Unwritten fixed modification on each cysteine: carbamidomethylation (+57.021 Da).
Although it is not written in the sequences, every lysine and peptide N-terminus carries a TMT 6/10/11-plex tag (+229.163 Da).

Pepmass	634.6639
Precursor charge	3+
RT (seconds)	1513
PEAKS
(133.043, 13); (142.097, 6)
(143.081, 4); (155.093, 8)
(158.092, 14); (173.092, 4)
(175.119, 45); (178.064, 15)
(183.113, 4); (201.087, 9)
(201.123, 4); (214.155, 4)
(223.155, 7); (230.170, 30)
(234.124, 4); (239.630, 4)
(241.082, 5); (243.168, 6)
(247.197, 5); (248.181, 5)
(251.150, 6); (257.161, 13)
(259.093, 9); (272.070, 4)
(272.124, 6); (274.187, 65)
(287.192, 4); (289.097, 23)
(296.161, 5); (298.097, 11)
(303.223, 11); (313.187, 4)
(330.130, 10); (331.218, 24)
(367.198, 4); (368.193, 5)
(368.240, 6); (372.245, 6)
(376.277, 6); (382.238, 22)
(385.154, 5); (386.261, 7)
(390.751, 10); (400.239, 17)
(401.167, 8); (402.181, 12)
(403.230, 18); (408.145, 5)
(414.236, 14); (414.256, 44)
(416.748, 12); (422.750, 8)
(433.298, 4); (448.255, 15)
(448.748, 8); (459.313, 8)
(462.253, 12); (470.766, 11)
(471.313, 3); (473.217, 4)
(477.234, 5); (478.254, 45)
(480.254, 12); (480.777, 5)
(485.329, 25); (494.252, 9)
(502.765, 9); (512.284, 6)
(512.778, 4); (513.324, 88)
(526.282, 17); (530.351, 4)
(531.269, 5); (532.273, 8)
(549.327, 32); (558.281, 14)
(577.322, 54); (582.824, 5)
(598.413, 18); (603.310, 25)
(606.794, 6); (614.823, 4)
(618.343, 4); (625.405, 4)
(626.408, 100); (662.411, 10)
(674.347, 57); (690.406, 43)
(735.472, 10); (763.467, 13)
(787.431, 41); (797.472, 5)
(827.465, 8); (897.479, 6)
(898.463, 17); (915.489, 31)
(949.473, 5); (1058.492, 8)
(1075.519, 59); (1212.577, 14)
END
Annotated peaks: 175.119 (y1 +R) | 274.187 (y2 +V) | 403.230 (y3 +E) | 532.273 (y4 +E) | 603.310 (y5 +A) | 674.347 (y6 +A) | 787.431 (y7 +L) | 915.489 (y8 +Q) | 1075.519 (y9 +C) | 1212.577 (y10 +H) | 606.794 (y10++) | 331.218 (b1 +T) | 478.254 (b2 +M[+15.9949]) | 577.322 (b3 +V) | 690.406 (b4 +L) | 827.465 (b5 +H) | 414.236 (b5++) | 494.252 (b6++ +C) | 558.281 (b7++ +Q) | 614.823 (b8++ +L) | 158.092 (y1-NH3) | 257.161 (y2-NH3) | 897.479 (y8-H2O) | 898.463 (y8-NH3) | 1058.492 (y9-NH3) | 414.256 (b2-CH4SO) | 513.324 (b3-CH4SO) | 626.408 (b4-CH4SO) | 763.467 (b5-CH4SO) | 303.223 (a1) | 549.327 (a3) | 662.411 (a4) | 143.081 (internal AA) | 173.092 (internal AE-CO) | 201.087 (internal AE) | 223.155 (internal LH-CO) | 241.082 (internal EE-H2O) | 251.150 (internal LH) | 259.093 (internal EE) | 272.124 (internal AAE) | 289.097 (internal CQ) | 298.097 (internal HC) | 313.187 (internal QLA) | 330.130 (internal AEE) | 401.167 (internal AAEE) | 402.181 (internal CQL) | 473.217 (internal CQLA) | 133.043 (imm C(cam)) | 230.170 (cleaved tag)
Possible peptides:
  TM[+15.9949]VLHCQLAAEEVR: 0.99
Modifications: oxidation on M2
Cleavages seen: 13 of 13
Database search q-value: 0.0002
Protein match: C2CD2-like (C2cd2l, F7EUW3)
Location: 149-162
Protein's organism: Rattus norvegicus

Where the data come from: Biological source: Rattus norvegicus. Sample details: material: whole brain. The digesting enzyme was trypsin. Fragmentation: HCD; instrument: Orbitrap Fusion.